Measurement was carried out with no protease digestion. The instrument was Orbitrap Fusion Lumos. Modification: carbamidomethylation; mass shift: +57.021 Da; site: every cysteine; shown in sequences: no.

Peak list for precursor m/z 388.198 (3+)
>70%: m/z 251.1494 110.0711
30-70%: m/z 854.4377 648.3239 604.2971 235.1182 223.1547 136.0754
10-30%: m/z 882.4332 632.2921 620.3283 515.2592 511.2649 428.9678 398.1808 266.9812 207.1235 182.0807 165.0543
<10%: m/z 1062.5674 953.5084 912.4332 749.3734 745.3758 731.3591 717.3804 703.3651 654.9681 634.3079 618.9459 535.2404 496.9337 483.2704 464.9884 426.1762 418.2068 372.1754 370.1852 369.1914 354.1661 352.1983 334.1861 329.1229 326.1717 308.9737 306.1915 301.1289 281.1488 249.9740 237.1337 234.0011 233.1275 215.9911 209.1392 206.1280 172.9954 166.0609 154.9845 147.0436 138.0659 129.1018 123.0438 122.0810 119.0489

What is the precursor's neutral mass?
1161.572 Da, calculated as (m/z − 1.00728) × 3.

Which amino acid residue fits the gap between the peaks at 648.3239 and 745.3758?
The difference is 97.0519, which corresponds to proline (P), residue mass 97.0528.

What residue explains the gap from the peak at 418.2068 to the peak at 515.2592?
The match is proline (P): gap 97.0524, residue mass 97.0528.

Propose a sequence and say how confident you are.
HLPYHPHVY
Confidence: 0.98
Other candidates: none

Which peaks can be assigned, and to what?
* 110.0711 = Imm-H
* 136.0754 = Imm-Y
* 182.0807 = y1
* 207.1235 = internal HP-28
* 209.1392 = internal HV-28
* 223.1547 = a2
* 235.1182 = internal HP
* 237.1337 = internal HV
* 251.1494 = b2
* 281.1488 = y2
* 301.1289 = internal YH
* 334.1861 = internal PHV
* 372.1754 = internal HPH
* 398.1808 = internal PYH
* 418.2068 = y3
* 483.2704 = a4
* 511.2649 = b4
* 515.2592 = y4
* 535.2404 = internal YHPH
* 620.3283 = a5
* 632.2921 = internal PYHPH
* 648.3239 = b5
* 717.3804 = a6
* 731.3591 = internal PYHPHV
* 745.3758 = b6
* 854.4377 = a7
* 882.4332 = b7
* 912.4332 = y7

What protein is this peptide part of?
Cyclin-K (CCNK, O75909, Homo sapiens), residues 470 to 478.

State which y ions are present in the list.
y1, y2, y3, y4 and y7.

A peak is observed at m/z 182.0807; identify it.
m/z 182.0807 is identified as y1, representing the last residue (Y), charge 1+.